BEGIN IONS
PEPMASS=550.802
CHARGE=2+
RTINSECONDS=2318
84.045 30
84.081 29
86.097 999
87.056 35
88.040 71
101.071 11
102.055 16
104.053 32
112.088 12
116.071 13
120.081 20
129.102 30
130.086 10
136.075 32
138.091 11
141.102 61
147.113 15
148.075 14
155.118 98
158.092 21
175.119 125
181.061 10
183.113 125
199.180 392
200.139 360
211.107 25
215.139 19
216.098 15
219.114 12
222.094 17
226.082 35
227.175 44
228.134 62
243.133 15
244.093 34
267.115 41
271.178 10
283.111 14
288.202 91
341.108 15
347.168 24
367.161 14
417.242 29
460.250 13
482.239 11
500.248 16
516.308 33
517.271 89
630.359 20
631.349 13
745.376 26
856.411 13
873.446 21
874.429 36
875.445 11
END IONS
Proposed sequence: LIENDVEIR, 99%
Molecular formula: C47H81N13O17
Calculated monoisotopic mass: 1099.5873 Da
Share of listed intensity explained: 62%
Cleavages seen: 7 of 8
Neutral mass: 1099.589 Da
Interpreted peaks:
175.119  y1
288.202  y2
417.242  y3
516.308  y4
631.349  y5
745.376  y6
874.429  y7
227.175  b2
158.092  y1-NH3
271.178  y2-NH3
856.411  y7-H2O
199.180  a2
215.139  internal IE-CO
216.098  internal EN-CO
226.082  internal EN-H2O
243.133  internal IE
244.093  internal EN
84.045  imm E-H2O
86.097  imm L/I
87.056  imm N
88.040  imm D
102.055  imm E
112.088  imm R-NH3

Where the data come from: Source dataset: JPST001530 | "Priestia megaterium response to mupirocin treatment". Source organism: Priestia megaterium NBRC 15308 = ATCC 14581. The study examines the expression of two isoleucyl-tRNA synthetase genes (ileS1, constitutive; ileS2, stress-induced and conferring mupirocin resistance) in Priestia megaterium. Cells were grown under control conditions and with mupirocin, and their proteomes were analysed. Sample conditions: strain: NBRC 15308 (ATCC 14581). The enzyme used for digestion was trypsin. Run on Q Exactive.